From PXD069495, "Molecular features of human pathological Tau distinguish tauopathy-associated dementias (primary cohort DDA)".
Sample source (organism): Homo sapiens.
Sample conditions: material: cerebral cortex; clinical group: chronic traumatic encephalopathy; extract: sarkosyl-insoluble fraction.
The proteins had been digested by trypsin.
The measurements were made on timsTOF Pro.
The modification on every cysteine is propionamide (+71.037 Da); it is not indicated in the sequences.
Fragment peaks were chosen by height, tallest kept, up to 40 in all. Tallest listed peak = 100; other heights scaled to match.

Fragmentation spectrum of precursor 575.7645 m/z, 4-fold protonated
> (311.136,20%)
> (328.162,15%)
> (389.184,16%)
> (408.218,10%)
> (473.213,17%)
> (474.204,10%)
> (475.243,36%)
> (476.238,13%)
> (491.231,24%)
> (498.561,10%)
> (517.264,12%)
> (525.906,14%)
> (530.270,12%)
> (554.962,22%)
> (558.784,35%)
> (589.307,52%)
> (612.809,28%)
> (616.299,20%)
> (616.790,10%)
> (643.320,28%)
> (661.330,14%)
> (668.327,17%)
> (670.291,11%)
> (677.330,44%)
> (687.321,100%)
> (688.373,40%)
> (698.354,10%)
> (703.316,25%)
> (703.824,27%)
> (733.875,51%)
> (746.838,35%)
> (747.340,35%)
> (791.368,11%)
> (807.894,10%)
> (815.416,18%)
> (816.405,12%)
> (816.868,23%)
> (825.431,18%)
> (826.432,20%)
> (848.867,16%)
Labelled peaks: y3 = 475.243; y5 = 687.321; y6 = 815.416; y6 2+ = 408.218; y8 2+ = 530.270; y9 2+ = 558.784; y10 2+ = 616.299; y11 2+ = 703.316; y12 2+ = 746.838; y14 2+ = 848.867; b3 = 328.162; b4 = 491.231; b6 = 661.330; y5-NH3 = 670.291; y14-CH4SO 2+ = 816.868; b3-NH3 = 311.136; b4-H2O = 473.213; b4-NH3 = 474.204; b6-H2O = 643.320; y11 2+ iso1 = 703.824; y12 2+ iso1 = 747.340
Match: QAQYLGM(ox)SCDGPFKPDHYR
Assignment confidence: high, 99%
Modified residues: oxidation on M7
Theoretical neutral mass: 2299.0150 Da
Precursor error: +6.0 ppm
Intensity explained: 56%
Taxon: Homo sapiens
Residues whose order the peaks leave open: Q1-Q3, P12-F13, P15-D16, H17-R19